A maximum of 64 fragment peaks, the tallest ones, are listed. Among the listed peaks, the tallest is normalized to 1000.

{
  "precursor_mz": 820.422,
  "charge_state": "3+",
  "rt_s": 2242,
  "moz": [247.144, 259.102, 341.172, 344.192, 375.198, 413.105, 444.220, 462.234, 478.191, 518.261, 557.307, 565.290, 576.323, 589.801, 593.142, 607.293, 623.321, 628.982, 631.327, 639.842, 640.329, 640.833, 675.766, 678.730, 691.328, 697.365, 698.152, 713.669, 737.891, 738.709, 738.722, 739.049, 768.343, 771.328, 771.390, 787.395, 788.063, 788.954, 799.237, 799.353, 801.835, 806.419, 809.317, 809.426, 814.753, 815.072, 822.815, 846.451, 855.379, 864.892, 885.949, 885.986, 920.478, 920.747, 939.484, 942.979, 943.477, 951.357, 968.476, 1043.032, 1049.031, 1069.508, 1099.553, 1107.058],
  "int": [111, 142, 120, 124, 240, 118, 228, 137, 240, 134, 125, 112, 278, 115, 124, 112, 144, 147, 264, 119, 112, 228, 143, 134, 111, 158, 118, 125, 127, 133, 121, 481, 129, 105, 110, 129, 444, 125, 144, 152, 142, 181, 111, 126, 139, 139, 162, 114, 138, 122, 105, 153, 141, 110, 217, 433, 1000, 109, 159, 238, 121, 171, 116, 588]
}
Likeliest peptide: VFQSLPHENKPLTLSNYQTN[Deamidated]K (prob. 0.75); alternatively VFQSLPHENKPLTLSN[Deamidated]YQTNK (prob. 0.15); alternatively VFQSLPHENKPLTLSNYQ[Deamidated]TNK (prob. 0.05)
Protein: Cystatin-B (CSTB, P04080); Species: Homo sapiens; Precursor neutral mass: 2458.244 Da
Ion assignments for the leading candidate: b2 247.144 | b3 375.198 | b4-H2O 444.220 | b4 462.234 | b5-H2O 557.307 | y11-H2O^2+ 631.327 | y11^2+ 640.329 | b13-NH3^2+ 737.891 | y6 768.343 | y20^3+ 787.395 | b7 809.426 | p-NH3^3+ 814.753 | b15^2+ 846.451 | y7 855.379 | y15-NH3^2+ 885.949 | b8-H2O 920.478 | y16^2+ 942.979 | y8 968.476 | y18^2+ 1043.032 | b18^2+ 1049.031 | y9 1069.508 | b19^2+ 1099.553 | y19^2+ 1107.058

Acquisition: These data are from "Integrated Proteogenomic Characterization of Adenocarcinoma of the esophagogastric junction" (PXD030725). Sample from Homo sapiens. Sample details: material: esophagogastric junction tissue. Enzyme: trypsin. The peptides were measured on autoflex.